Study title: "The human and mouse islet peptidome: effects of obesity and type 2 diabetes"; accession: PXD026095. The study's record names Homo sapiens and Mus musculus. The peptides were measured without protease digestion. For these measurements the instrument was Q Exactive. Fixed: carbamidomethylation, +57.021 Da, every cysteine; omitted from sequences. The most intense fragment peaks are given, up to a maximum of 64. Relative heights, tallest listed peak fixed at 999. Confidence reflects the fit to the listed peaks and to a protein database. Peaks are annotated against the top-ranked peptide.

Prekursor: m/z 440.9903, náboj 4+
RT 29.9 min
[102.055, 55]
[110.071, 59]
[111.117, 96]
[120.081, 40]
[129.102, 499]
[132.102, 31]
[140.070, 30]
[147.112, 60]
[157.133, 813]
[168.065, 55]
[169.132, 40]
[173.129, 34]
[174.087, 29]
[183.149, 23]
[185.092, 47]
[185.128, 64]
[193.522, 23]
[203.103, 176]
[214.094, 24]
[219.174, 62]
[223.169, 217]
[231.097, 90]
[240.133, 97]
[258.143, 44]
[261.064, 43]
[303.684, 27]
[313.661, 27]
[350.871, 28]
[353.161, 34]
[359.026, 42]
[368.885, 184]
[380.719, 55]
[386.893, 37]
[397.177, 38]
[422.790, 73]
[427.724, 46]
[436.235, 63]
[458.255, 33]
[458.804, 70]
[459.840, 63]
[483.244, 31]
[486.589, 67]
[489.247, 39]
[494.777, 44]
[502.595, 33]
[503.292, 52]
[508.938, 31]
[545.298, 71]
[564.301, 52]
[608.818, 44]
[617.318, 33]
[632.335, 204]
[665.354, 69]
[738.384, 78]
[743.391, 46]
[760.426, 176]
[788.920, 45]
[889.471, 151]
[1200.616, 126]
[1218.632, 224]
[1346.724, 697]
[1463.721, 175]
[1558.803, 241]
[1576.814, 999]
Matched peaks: y1+ 132.102 | y4+ 503.292 | y5+ 632.335 | y6+ 760.426 | y6++ 380.719 | y7+ 889.471 | y8++ 494.777 | y9++ 545.298 | y10+ 1218.632 | y11+ 1346.724 | y12++ 738.384 | y13+ 1576.814 | b2+ 185.128 | y7-H2O++ 436.235 | y10-H2O+ 1200.616 | y11-NH3++ 665.354 | y13-H2O+ 1558.803 | a2+ 157.133 | TE-CO internal 203.103 | TE internal 231.097 | EK-H2O internal 240.133 | EK internal 258.143 | imm E 102.055
Peptide: AITEKETVEKERQSI
Reliability: 0.99
PTMs: none | Molecular formula: C74H129N21O28 | Share of listed intensity explained: 63% | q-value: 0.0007 | Protein: Secretogranin-3 (Scg3, P47867)